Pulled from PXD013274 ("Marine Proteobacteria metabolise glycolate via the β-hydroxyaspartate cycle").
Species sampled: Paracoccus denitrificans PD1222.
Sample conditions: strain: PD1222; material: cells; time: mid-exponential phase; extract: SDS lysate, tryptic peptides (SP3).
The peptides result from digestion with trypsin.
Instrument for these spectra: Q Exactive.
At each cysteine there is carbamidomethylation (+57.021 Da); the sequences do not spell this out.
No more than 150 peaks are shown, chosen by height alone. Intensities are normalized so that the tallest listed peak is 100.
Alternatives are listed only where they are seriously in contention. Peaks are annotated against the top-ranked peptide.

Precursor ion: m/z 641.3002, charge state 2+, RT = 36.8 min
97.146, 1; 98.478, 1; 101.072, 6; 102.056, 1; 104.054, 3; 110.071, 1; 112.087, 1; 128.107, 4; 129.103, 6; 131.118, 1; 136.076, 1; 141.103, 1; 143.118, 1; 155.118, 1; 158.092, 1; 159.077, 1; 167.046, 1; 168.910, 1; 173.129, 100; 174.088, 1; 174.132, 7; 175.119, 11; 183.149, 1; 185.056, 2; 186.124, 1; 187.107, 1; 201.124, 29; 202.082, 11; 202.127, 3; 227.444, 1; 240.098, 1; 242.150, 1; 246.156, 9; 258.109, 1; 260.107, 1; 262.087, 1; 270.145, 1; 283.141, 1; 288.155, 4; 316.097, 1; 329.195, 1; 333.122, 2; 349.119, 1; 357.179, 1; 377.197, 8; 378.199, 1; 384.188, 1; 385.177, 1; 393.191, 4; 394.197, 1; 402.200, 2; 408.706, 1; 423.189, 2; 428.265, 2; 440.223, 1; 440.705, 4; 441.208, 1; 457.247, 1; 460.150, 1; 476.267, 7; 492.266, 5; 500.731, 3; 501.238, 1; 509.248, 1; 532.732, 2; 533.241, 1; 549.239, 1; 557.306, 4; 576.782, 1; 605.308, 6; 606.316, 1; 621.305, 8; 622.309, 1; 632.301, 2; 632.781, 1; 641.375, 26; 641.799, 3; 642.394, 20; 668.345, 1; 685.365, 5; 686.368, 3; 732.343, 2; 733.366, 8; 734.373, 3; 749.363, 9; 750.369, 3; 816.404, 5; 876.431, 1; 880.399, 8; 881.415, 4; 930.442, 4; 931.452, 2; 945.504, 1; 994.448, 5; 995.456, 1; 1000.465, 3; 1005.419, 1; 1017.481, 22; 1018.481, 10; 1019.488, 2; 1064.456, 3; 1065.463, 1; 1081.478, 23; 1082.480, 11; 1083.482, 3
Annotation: a2 = 173.129 | b2 = 201.124 | y9 = 1081.478 | y9-CH4SO = 1017.481 | y1 = 175.119 | SN internal = 202.082 | y9 isotope = 1082.480 | y9-CH4SO isotope = 1018.481 | y6 = 749.363 | y2 = 246.156 | y7 = 880.399 | y5 = 621.305 | a2 isotope = 174.132 | Imm-Q = 101.072 | y4 = 492.266 | y7-CH4SO = 816.404 | y6-CH4SO = 685.365 | y8 = 994.448 | y3 = 393.191 | y5-CH4SO = 557.306 | y8-CH4SO = 930.442 | b3 = 288.155 | y7++ = 440.705 | y9-NH3 = 1064.456 | y9 2nd isotope = 1083.482 | y6 isotope = 750.369 | Imm-M = 104.054 | b2 isotope = 202.127 | y6-CH4SO isotope = 686.368 | b4 = 402.200 | precursor-H2O++ = 632.301 | y6-NH3 = 732.343 | y4-CH4SO = 428.265 | y8-CH4SO isotope = 931.452 | y9-NH3++ = 532.732 | y9-CH4SO 2nd isotope = 1019.488 | SNM internal = 333.122 | b4-NH3 = 385.177 | y5 isotope = 622.309 | y8 isotope = 995.456 | y9-NH3 isotope = 1065.463 | y7++ isotope = 441.208 | QE-H2O internal = 240.098 | b5 = 533.241 | y1-NH3 = 158.092 | b3-H2O = 270.145 | b4-H2O = 384.188 | precursor-NH3++ = 632.781 | y3-CH4SO = 329.195 | QE internal = 258.109 | QEV internal = 357.179 | VS internal = 187.107 | MQ internal = 260.107 | y3 isotope = 394.197 | Imm-E = 102.056 | y7-CH4SO++ = 408.706 | Imm-R-NH3 = 112.087 | SN-CO internal = 174.088
Likeliest peptide: TVSNMQEVM[Oxidation]AR
How sure: 50%
Runners-up: TVSNM[Oxidation]QEVMAR 45%
Localization is not certain.
Organism: Paracoccus denitrificans; Neutral mass: 1280.586 Da